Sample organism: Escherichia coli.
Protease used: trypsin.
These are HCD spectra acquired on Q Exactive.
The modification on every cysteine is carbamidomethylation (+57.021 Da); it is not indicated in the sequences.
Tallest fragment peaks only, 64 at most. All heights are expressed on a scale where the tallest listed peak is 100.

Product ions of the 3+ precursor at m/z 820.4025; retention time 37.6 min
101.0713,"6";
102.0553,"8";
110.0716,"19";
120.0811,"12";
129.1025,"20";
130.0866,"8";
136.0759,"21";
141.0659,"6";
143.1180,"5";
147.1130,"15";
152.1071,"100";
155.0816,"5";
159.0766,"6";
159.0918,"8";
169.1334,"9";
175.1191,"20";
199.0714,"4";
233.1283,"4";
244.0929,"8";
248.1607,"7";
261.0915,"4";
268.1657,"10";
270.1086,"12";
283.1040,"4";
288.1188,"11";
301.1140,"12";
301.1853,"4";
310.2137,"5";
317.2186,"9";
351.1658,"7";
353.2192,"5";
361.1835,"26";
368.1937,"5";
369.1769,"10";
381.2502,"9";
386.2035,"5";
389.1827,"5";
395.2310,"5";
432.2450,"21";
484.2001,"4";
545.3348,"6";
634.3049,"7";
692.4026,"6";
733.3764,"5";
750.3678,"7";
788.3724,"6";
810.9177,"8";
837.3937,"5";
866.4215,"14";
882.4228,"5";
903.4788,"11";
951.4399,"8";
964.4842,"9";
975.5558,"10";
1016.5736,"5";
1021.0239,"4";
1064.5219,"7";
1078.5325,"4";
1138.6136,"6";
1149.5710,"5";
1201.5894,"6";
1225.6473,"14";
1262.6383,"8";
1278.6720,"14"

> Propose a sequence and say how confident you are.
- ASEMLK(+68.03)GVSTWHLNSPEEFTK, high

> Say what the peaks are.
129.1025: y1-H2O
110.0716: immonium H
147.1130: y1
866.4215: y15(2+)
120.0811: immonium F
270.1086: b3-H2O
288.1188: b3
964.4842: y16(2+)
951.4399: y8
102.0553: immonium E
159.0918: immonium W
130.0866: y1-NH3
1064.5219: y9
750.3678: y6
248.1607: y2
159.0766: b2
1201.5894: y10
788.3724: y13(2+)
141.0659: b2-H2O
837.3937: y7
395.2310: y3
353.2192: K(+68.03)GV internal
1021.0239: y17(2+)

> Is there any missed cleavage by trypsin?
There are none.

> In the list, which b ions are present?
b2 and b3.

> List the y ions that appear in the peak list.
y1, y2, y3, y6, y7, y8, y9, y10, y13, y15, y16 and y17.